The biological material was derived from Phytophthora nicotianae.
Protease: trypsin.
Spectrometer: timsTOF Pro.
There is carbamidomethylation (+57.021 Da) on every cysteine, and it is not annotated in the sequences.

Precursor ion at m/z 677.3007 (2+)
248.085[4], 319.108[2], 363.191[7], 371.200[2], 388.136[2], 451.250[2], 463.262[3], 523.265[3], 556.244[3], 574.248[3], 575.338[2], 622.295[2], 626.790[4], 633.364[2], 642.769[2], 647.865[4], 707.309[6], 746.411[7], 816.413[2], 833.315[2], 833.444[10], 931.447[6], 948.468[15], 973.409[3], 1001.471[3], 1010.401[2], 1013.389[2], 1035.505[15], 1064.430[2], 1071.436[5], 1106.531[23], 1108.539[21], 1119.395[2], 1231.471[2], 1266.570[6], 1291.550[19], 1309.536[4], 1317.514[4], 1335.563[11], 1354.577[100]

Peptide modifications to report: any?
No modifications to list.

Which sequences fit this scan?
1. SCASDSNGIVDTK (99%)

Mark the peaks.
319.11 (b3), 363.19 (y3), 388.14 (b4-H2O), 575.34 (y5), 746.41 (y7), 816.41 (y8-NH3), 833.44 (y8), 931.45 (y9-NH3), 948.47 (y9), 973.41 (b10-H2O), 1035.51 (y10), 1106.53 (y11), 1266.57 (y12)

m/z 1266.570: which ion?
m/z 1266.570 = y12; the last 12 residues (CASDSNGIVDTK), charge 1+.

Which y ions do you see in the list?
y3, y5, y7, y8, y9, y10, y11 and y12.

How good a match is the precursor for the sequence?
The error is -0.7 ppm relative to the theoretical m/z of 677.3012.